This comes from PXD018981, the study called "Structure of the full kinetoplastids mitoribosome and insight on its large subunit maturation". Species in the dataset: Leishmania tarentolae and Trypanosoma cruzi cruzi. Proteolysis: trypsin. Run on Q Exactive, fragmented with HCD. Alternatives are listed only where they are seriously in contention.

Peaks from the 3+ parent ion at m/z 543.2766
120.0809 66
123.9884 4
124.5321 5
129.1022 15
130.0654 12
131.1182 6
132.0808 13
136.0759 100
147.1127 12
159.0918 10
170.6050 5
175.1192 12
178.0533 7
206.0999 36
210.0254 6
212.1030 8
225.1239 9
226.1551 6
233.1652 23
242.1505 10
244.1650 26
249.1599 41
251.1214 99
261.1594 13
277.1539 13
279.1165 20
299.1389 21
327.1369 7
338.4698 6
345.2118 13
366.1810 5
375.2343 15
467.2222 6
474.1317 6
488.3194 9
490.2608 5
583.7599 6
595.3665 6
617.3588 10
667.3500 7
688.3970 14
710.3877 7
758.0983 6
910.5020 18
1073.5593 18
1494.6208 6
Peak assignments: 147.11 (y1 +K) | 244.17 (y2 +P) | 345.21 (y3 +T) | 595.37 (y5 +HI) | 710.39 (y6 +D) | 910.50 (y8 +SI) | 1073.56 (y9 +Y) | 279.12 (b2 +MF) | 129.10 (y1-H2O) | 226.16 (y2-H2O) | 251.12 (a2) | 233.17 (internal FL-CO) | 249.16 (internal LY-CO) | 261.16 (internal FL) | 277.15 (internal LY) | 299.14 (internal YY-CO) | 327.14 (internal YY) | 467.22 (internal DHIT) | 120.08 (imm F) | 136.08 (imm Y)
Sequences that fit:
1. MFLYYSIDHITPK (confidence 99%)
Modified residues: none | Formula: C78H114N16O20S | Calculated monoisotopic mass: 1626.8116 Da | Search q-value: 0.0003 | Protein match: Uncharacterized protein (LtaPh_0301400, A0A640KCN9) | Species: Leishmania tarentolae | Neutral mass: 1626.808 Da